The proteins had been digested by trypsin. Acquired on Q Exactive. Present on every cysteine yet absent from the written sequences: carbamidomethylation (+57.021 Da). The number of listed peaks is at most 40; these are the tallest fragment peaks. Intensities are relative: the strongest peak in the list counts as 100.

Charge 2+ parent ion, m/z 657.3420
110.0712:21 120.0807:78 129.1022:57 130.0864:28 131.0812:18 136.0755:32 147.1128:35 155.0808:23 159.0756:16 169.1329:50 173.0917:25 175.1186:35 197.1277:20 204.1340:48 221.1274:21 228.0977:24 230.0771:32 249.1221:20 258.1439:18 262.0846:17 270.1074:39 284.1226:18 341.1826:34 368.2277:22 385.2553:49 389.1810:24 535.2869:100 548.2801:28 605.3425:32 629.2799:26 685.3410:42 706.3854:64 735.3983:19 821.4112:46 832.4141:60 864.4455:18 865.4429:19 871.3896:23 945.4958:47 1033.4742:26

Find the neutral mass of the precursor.
1312.669 Da, i.e. (m/z − 1.00728) × 2.

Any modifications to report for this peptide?
No, nothing to report.

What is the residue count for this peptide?
The peptide has 12 residues.

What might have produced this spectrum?
1) DGPVLFHCAIGK [90%]

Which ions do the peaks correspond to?
y1 at 147.1128 | y2 at 204.1340 | y5 at 548.2801 | y6 at 685.3410 | y7 at 832.4141 | y8 at 945.4958 | b3 at 270.1074 | y1-H2O at 129.1022 | y1-NH3 at 130.0864 | imm. H at 110.0712 | imm. F at 120.0807

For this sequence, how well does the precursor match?
m/z (calc) = 657.3372; error = +7.3 ppm.

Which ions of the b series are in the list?
b3.